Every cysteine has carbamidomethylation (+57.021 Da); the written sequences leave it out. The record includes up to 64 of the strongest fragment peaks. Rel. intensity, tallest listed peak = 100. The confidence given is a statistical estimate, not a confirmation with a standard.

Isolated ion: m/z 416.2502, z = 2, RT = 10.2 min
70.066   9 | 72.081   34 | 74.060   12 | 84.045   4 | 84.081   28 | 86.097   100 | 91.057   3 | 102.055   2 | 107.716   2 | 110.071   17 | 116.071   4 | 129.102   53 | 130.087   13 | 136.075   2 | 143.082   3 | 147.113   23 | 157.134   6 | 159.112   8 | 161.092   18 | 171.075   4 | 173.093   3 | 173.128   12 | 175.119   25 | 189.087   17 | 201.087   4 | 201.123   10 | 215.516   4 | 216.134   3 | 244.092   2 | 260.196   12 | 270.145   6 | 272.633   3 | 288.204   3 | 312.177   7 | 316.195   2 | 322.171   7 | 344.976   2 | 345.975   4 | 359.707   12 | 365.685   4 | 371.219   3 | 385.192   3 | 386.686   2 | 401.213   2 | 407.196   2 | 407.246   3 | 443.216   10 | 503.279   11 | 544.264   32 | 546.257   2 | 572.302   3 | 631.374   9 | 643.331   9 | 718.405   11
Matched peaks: 86.097 imm. L/I, 129.102 y1-H2O, 84.081 imm. K-NH3, 147.113 y1, 130.087 y1-NH3, 260.196 y2, 359.707 y6++, 173.128 a2, 503.279 y4, 718.405 y6, 201.123 b2, 631.374 y5, 84.045 imm. E-H2O, 407.246 prec-H2O++, 572.302 b5, 316.195 y5++, 102.055 imm. E
Likeliest peptide: LSKNELK [98%]
Calculated monoisotopic mass: 830.4862 Da | Cleavages seen: 5 of 6 | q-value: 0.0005 | Source protein: Lysine--tRNA ligase (100114247, A0A7M7GCQ5) | Residues: 11-17 | Species: Nasonia vitripennis | Residues whose order the peaks leave open: N4-E5

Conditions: The origin of the sample is Nasonia vitripennis. Digestion protease: trypsin. The measurements were made on Q Exactive HF.